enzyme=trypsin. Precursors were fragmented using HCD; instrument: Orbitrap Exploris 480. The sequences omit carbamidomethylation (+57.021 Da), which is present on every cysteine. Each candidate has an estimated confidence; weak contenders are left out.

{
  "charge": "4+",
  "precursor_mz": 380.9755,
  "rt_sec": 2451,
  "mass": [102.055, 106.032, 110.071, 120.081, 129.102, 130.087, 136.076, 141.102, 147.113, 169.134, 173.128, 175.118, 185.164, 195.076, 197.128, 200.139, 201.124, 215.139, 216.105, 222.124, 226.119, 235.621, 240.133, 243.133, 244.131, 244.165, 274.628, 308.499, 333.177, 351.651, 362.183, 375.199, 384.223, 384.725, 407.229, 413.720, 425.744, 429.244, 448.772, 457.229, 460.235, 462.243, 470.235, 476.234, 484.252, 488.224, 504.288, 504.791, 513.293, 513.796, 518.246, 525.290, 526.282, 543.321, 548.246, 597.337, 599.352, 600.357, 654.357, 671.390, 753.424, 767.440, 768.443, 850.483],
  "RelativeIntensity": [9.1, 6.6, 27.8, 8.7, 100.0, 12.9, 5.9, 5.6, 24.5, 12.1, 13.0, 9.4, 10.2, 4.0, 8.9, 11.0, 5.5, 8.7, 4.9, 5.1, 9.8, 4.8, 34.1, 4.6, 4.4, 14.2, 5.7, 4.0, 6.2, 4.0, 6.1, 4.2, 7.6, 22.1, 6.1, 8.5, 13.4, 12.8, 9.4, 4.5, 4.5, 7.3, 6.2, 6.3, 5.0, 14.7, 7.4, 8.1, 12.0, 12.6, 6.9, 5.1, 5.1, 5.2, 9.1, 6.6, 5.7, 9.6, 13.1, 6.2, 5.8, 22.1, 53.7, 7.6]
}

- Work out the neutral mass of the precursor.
  Neutral mass = 4 × (m/z − 1.00728) = 1519.873 Da.

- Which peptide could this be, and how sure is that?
  KSLVDKPVAIHGEK
ID confidence: 0.99
Alternative assignments: -

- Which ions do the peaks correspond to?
  102.055 Imm-E, 110.071 Imm-H, 129.102 y1-H2O, 130.087 y1-NH3, 147.113 y1, 235.621 y4^2, 333.177 y3, 425.744 y8^2, 470.235 y4, 526.282 b5-NH3, 543.321 b5, 654.357 y6, 753.424 y7, 850.483 y8

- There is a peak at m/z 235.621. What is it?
  Assignment for m/z 235.621: y4^2, i.e. the last 4 residues (HGEK), charge 2+.

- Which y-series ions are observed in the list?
  y1, y3, y4, y6, y7 and y8.

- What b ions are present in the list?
  b5.